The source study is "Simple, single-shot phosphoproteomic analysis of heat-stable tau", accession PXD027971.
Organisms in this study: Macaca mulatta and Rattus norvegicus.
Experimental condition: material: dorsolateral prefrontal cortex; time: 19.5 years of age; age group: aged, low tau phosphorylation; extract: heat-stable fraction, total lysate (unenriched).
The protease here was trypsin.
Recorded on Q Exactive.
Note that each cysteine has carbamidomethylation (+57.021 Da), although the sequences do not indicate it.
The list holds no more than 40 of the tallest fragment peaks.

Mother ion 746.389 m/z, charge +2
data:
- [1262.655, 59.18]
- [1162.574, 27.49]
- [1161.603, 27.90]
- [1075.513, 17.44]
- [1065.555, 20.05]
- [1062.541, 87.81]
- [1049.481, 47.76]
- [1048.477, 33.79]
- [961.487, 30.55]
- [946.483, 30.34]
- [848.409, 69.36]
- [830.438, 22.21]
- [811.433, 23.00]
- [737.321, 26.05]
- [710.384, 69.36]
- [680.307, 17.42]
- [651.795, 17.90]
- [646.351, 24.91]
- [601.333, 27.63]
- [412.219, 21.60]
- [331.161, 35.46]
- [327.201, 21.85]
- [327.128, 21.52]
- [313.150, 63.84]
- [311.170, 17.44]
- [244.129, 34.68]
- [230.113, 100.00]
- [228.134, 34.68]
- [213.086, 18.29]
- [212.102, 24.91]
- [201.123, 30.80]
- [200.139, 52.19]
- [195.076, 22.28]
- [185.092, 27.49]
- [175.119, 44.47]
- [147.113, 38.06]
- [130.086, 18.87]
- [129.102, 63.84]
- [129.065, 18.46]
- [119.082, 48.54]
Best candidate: TQTVTISDNTNAVK
P(correct): 0.99
Modifications: none
Elemental formula: C61H106N18O25
Calculated mass: 1490.7577 Da
Neutral mass: 1490.763 Da
Residues the ladder does not order: T1-Q2, S7-D8, N9-V13
Assignments: y1-H2O = 129.102, y1-NH3 = 130.086, y1 = 147.113, internal-TV = 201.123, b2-H2O = 212.102, b2-NH3 = 213.086, b2 = 230.113, b3-H2O = 313.150, b3 = 331.161, b4-H2O = 412.219, y6 = 646.351, y8 = 848.409, y9 = 961.487, y10 = 1062.541, y11 = 1161.603, y12 = 1262.655